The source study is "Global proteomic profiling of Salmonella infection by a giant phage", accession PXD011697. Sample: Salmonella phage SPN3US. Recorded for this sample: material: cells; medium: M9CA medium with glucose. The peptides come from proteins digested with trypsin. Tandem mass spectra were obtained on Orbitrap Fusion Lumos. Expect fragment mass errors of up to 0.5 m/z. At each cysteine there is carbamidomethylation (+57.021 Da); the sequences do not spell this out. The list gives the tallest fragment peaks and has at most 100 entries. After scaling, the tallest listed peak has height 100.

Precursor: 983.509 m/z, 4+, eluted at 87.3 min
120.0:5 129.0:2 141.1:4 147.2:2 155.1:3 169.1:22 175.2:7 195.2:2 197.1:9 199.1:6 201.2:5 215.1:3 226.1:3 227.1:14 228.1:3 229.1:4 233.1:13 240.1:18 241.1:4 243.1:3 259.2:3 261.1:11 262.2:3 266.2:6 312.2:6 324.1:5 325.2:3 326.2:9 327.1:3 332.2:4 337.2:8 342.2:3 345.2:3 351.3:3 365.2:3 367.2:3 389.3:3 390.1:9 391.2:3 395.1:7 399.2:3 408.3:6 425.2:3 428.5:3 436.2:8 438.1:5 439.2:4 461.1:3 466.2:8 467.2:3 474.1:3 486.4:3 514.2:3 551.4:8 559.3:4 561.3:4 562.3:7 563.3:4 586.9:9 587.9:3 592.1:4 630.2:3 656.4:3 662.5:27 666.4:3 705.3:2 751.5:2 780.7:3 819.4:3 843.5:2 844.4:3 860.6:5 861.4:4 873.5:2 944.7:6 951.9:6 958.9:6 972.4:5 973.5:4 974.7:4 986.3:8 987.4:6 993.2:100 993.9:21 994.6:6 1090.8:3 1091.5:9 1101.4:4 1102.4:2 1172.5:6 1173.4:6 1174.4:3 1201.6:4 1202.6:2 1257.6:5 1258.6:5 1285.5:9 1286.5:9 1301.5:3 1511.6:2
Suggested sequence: LERPTFVEEALPEPAAPVPPAPQTFAEQVQEHLHR 0.99
Modified residues: none; Bonds covered: 15 of 34
Fragment matches:
  175.2 y1
  312.2 y2
  425.2 y3
  562.3 y4
  819.4 y6
  993.2 y17²⁺
  662.5 y17³⁺
  1091.5 y19²⁺
  243.1 b2
  399.2 b3
  843.5 b7
  972.4 b8
  1101.4 b9
  1172.5 b10
  586.9 b10²⁺
  1285.5 b11
  1511.6 b13
  215.1 a2
  120.0 F immonium
  563.3 y4 iso1
  1102.4 b9 iso1
  1173.4 b10 iso1
  1286.5 b11 iso1